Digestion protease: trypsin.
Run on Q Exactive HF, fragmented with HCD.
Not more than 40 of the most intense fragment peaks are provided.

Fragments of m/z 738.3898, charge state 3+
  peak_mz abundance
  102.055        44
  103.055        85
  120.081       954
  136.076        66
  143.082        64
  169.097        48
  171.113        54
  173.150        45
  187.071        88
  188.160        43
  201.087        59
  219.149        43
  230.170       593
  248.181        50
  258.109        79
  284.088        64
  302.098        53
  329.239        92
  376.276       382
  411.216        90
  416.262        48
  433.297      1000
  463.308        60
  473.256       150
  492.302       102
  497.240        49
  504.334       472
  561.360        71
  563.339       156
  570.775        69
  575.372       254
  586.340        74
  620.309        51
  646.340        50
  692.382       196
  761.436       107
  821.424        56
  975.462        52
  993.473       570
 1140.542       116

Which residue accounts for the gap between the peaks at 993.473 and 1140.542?
Observed difference: 147.069. Matching residue: phenylalanine (F). Residue mass: 147.068.

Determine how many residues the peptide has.
The peptide is 18 residues long.

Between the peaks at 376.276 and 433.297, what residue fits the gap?
A difference of 57.021 is observed; it matches glycine (G), residue mass 57.021.

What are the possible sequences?
[TMT6plex]-VYAEEGDFVAAAGEAAGK[TMT6plex] [secure, 99%]

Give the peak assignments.
y2+ (433.297) | immonium F (120.081) | intact tag (230.170) | b7+ (993.473) | y3+ (504.334) | y1+ (376.276) | y4+ (575.372) | b4+ (692.382) | b3+ (563.339) | b8+ (1140.542) | y6+ (761.436) | b2+ (492.302) | b1+ (329.239) | internal EG (187.071) | internal AGE (258.109) | immonium Y (136.076) | internal AA (143.082) | internal EGD-H2O (284.088) | internal AE (201.087) | b5+ (821.424) | internal VA (171.113) | internal EGD (302.098) | b7-H2O+ (975.462) | immonium E (102.055)

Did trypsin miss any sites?
Missed sites: 0.

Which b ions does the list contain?
b1, b2, b3, b4, b5, b7 and b8.

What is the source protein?
SnoaL-like domain-containing protein (EMIHUDRAFT_443720, R1CQ20), residues 267 to 284 (not unique: other genes encoding it, 3).

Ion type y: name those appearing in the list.
y1, y2, y3, y4 and y6.